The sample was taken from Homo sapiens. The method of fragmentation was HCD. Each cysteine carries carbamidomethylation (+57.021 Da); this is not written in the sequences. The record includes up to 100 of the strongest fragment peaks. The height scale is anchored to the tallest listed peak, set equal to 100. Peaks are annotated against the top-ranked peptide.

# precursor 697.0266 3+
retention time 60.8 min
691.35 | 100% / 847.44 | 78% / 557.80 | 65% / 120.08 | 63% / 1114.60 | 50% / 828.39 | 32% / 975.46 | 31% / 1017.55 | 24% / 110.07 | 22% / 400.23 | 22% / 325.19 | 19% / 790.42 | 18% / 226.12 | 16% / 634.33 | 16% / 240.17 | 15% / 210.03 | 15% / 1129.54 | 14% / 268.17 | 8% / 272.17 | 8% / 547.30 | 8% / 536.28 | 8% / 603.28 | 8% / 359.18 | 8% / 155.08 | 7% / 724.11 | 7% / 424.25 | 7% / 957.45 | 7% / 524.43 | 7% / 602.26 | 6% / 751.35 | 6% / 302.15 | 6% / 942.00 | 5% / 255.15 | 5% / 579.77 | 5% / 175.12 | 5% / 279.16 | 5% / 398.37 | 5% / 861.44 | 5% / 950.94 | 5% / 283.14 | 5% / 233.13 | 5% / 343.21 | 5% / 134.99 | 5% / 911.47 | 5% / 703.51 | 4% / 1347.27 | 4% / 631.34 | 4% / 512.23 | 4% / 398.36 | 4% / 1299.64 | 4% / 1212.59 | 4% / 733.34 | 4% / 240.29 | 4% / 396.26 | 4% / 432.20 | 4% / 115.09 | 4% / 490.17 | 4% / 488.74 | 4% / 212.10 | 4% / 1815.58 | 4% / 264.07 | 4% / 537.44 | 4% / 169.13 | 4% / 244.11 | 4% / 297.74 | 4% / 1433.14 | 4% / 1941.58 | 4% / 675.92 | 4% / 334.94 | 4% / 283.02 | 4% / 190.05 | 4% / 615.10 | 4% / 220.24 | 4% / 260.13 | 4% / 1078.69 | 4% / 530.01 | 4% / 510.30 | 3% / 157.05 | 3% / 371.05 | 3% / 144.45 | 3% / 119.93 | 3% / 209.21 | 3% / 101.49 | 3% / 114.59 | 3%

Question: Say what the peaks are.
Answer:
120.08  imm. F
155.08  int GP
175.12  y1
212.10  int GGP
226.12  int PQ
233.13  a2
255.15  y2-NH3
268.17  int PGL
272.17  y2
283.14  int GPQ
302.15  int FPG
325.19  int PGLG
343.21  y3
400.23  y4
424.25  int PGLGV
547.30  y5
557.80  y12 2+
603.28  b6
631.34  y13 2+
634.33  y6
691.35  y7
790.42  y8
828.39  b8
847.44  y9
911.47  b9-CH4SO
957.45  b9-H2O
975.46  b9
1017.55  y11
1114.60  y12
1129.54  b11
1299.64  b13

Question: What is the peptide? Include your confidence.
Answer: M[Oxidation]LLDGGPQFPGLGVGSFGAPR
Confidence: very high

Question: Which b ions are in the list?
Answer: b6, b8, b9, b11 and b13.

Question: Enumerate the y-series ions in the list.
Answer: y1, y2, y3, y4, y5, y6, y7, y8, y9, y11, y12 and y13.

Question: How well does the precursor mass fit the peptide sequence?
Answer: Calculation gives m/z 697.0227, hence an error of +5.6 ppm.